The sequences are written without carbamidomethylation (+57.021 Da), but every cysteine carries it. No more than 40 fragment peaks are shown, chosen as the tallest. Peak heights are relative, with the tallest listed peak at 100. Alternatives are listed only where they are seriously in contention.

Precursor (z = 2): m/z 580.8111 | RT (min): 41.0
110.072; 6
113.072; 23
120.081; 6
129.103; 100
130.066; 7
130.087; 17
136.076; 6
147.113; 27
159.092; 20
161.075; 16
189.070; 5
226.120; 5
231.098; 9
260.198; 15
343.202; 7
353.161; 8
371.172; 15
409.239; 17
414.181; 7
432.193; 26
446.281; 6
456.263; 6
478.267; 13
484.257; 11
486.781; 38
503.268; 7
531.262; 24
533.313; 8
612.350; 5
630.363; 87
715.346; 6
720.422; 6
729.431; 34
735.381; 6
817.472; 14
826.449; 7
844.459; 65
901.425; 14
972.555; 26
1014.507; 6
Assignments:
mz,ion
129.103,y1-H2O
630.363,y5
844.459,y7
486.781,y8 2+
729.431,y6
147.113,y1
432.193,b4
972.555,y8
531.262,b5
159.092,imm(W)
130.087,y1-NH3
161.075,a2
260.198,y2
371.172,int(PSW)
901.425,b8
478.267,y8-NH3 2+
484.257,int(PSWL)
533.313,y4
353.161,int(PSW-H2O)
414.181,b4-H2O
826.449,y7-H2O
503.268,a5
1014.507,b9
715.346,b7
446.281,y3
189.070,b2
612.350,y5-H2O
Sequences that fit: {"GMKDVPSWLK": "confident"}
Modified residues: none
Elemental formula: C53H85N13O14S
Error: +1.4 ppm
Explained intensity: 84%
Protein: Protein Smaug homolog 2 (SAMD4B, Q5PRF9)
Position in protein: 300-309
Neutral mass: 1159.608 Da

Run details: The material is from Homo sapiens. Peptide fragmentation: HCD.